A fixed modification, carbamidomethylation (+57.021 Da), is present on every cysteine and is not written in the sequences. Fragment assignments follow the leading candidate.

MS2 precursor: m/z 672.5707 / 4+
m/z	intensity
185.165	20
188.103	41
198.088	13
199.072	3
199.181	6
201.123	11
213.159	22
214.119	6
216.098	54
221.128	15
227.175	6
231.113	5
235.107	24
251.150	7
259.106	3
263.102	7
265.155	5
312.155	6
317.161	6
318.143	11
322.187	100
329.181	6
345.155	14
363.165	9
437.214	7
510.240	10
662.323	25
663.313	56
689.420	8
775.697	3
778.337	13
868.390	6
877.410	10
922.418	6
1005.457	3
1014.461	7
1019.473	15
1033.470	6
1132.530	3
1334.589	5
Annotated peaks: 188.103 (a2), 198.088 (b2-H2O), 199.072 (b2-NH3), 201.123 (int LS), 216.098 (b2), 235.107 (int FS), 251.150 (int LH), 263.102 (int N(+0.98)F), 312.155 (int VDP), 322.187 (y2), 329.181 (int SQL), 345.155 (b3-H2O), 363.165 (b3), 437.214 (y3), 663.313 (y5), 775.697 (y19^3), 778.337 (y6), 877.410 (y7), 1014.461 (y8)
Matches:
1) NTFSQLSELHCDKLHVDPEN(+0.98)FR (highly likely)
Modified residues: deamidation on N20 | Calculated mass: 2686.2446 Da | Precursor mass error: +3.4 ppm | Explained intensity: 67% | Bond coverage: 8 of 21 | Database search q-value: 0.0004 | Measured neutral mass: 2686.254 Da | Order not shown by the fragments: N1-T2, S4-L14, P18-E19, F21-R22

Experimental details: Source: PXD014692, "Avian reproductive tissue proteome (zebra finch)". Taxonomy: Taeniopygia guttata. The proteins had been digested by trypsin. Mass spectrometer Q Exactive, fragmentation HCD.